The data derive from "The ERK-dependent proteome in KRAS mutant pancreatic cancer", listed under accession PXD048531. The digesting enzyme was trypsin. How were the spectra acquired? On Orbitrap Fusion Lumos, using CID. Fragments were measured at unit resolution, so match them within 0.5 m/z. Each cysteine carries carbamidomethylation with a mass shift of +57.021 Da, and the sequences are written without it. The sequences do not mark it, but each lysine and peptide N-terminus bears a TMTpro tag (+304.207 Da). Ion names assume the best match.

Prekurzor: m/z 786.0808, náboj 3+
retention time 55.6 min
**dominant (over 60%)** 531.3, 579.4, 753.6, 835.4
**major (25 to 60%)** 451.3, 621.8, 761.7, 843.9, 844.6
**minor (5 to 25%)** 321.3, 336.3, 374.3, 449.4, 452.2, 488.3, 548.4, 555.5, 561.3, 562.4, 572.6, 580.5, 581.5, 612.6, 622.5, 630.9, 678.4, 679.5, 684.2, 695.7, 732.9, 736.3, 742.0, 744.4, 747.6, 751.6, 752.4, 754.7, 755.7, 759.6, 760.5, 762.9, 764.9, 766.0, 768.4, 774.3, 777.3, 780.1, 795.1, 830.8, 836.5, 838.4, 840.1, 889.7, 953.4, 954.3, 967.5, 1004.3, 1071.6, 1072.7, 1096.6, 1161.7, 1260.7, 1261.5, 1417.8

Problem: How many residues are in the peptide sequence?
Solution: 16 residues.

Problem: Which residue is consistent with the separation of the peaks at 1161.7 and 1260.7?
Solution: Spacing 99.0 -> valine (V), residue mass 99.1.

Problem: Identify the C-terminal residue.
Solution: Lysine (K).

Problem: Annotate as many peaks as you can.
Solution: 451.3 [y1 +K] | 579.4 [y2 +Q] | 678.4 [y3 +V] | 838.4 [y4 +C] | 967.5 [y5 +E] | 1096.6 [y6 +E] | 761.7 [y11^2+] | 736.3 [b4] | 835.4 [b5 +V] | 531.3 [b8^2+ +PAG] | 1161.7 [b9 +T] | 1260.7 [b10 +V] | 630.9 [b10^2+] | 695.7 [b11^2+ +E] | 840.1 [b13^2+ +EC] | 889.7 [b14^2+ +V] | 561.3 [y2-H2O] | 562.4 [y2-NH3] | 752.4 [y11-H2O^2+] | 572.6 [b9-H2O^2+] | 621.8 [b10-H2O^2+] | 780.1 [parent-H2O^3+] | 452.2 [y1 13C] | 580.5 [y2 13C] | 836.5 [b5 13C] | 1261.5 [b10 13C]

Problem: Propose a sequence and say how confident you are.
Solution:
#1 QSTDVPAGTVEECVQK (0.99)

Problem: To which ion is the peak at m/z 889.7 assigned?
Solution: m/z 889.7, ion b14^2+, the first 14 residues (QSTDVPAGTVEECV), charge 2+.